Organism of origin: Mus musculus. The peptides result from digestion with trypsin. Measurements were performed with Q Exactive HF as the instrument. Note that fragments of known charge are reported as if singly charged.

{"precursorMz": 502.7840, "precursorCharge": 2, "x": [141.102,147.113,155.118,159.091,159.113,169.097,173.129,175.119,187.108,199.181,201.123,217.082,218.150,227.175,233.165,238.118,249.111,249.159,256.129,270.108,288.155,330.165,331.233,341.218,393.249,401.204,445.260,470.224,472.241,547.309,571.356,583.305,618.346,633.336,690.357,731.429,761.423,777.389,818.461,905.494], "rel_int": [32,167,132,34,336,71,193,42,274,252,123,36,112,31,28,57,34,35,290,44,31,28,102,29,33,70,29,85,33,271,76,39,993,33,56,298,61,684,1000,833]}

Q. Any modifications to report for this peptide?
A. Nope.

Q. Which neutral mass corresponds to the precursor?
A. By the relation M = (m/z − 1.00728) × 2, M is 1003.553 Da.

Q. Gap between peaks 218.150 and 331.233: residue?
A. The separation is 113.083, consistent with leucine or isoleucine (L/I) at residue mass 113.084.

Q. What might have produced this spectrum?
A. VSSIASELAK [0.99]

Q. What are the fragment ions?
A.
y1	147.113
a2	159.113
b2-H2O	169.097
b2	187.108
y2-NH3	201.123
int. SE	217.082
y2	218.150
b3-H2O	256.129
int. SSI	288.155
int. SEL	330.165
y3	331.233
int. IASE	401.204
y5	547.309
y6	618.346
y7	731.429
y8	818.461
y9	905.494

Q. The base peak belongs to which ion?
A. m/z: 818.461 | Ion: y8 | Description: the last 8 residues (SIASELAK), charge 1+